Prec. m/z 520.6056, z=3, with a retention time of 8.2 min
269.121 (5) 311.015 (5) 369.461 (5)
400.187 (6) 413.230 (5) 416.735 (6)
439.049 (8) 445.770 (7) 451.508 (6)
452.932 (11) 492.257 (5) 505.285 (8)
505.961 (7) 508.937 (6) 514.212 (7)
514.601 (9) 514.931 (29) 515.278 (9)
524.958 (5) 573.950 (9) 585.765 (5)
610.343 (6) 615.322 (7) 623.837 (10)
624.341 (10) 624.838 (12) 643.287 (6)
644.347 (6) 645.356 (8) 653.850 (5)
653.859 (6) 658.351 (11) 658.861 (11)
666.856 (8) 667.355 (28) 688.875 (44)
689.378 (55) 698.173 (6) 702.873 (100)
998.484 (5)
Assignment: RLQRYSLSGGGASAH, probability 0.90
Modified residues: none; Precursor error: -0.9 ppm; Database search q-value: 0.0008; From protein: Serine/threonine-protein kinase 24 (Stk24, Q99KH8); Organism: Mus musculus; Observed mass: 1558.795 Da; Stretches of unproven order: R1-L7, S8-A12
Fragment assignments:
  514.601 prec-H2O+++
  514.931 prec-NH3+++
  615.322 b12-NH3++
  623.837 b12++
  624.341 b12++ M+1
  624.838 b12++ M+2
  643.287 y8+
  658.351 b13-H2O++
  667.355 b13++
  702.873 b14++

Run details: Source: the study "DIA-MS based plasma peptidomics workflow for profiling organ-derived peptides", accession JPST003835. Species: Mus musculus. Conditions of this sample: material: cerebellum; extract: endogenous peptide extract. There was no protease digestion in this experiment. The peptides were measured on timsTOF HT.